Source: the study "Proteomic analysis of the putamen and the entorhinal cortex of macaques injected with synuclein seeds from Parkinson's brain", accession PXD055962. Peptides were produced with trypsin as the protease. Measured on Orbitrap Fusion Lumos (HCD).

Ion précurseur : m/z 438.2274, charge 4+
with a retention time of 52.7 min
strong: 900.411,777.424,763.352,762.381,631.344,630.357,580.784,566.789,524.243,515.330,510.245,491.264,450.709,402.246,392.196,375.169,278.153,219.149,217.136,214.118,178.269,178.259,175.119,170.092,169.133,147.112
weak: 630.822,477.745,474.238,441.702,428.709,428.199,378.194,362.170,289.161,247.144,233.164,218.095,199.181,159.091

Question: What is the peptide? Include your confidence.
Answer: YREWQHFLVVNMK
Confidence: confident

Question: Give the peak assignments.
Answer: b7 2+ 524.243; b6 2+ 450.709; b5 763.352; b8 2+ 580.784; y3 392.196; y4 491.264; b6 900.411; y1 147.112; y2 278.153; y3-NH3 375.169; internal VN 214.118; y4-NH3 474.238; imm W 159.091; b6-H2O 2+ 441.702
Probably co-isolated: VFDLLNR (2+), giving y1 175.119; b2 247.144; y2 289.161; b3 362.170; y3 402.246; y4 515.330; y5 630.357; y6 777.424